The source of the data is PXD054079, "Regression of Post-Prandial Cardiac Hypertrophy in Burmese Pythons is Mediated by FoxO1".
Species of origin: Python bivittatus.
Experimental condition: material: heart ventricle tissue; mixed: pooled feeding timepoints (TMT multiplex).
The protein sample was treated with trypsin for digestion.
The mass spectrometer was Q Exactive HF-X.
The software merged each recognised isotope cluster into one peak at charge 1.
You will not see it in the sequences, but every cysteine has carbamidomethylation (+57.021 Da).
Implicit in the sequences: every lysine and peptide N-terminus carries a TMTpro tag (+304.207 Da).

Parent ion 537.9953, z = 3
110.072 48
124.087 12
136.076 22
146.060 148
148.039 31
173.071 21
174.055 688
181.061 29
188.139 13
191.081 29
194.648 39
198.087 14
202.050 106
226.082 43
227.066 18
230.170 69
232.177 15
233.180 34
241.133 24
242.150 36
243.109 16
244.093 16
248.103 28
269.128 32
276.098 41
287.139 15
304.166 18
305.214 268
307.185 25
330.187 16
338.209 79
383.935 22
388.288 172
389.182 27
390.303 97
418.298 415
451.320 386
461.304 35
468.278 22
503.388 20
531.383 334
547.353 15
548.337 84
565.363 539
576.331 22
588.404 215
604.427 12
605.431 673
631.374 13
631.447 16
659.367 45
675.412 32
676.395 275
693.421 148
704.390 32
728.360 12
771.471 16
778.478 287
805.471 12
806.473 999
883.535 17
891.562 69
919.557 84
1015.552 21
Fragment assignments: y1 +K 451.320, y2 +N 565.363, y3 +Q 693.421, b1 +L 418.298, b2 +L 531.383, b3 +G 588.404, b4 +W(diox) 806.473, b5 +I 919.557, y2-H2O 547.353, y2-NH3 548.337, y3-H2O 675.412, y3-NH3 676.395, a1 390.303, a2 503.388, a4 778.478, a5 891.562, internal-IQ 242.150, internal-QN 243.109, internal-GW(diox)-CO 248.103, internal-GW(diox) 276.098, internal-LGW(diox) 389.182, whole tag 305.214
Candidates: {"LLGW(diox)IQNK": "90%"}
Monoisotopic mass: 1610.9641 Da | Share of listed intensity explained: 62% | Bonds covered: 7 of 7 | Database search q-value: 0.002 | Neutral mass: 1610.964 Da | Order taken from the database: none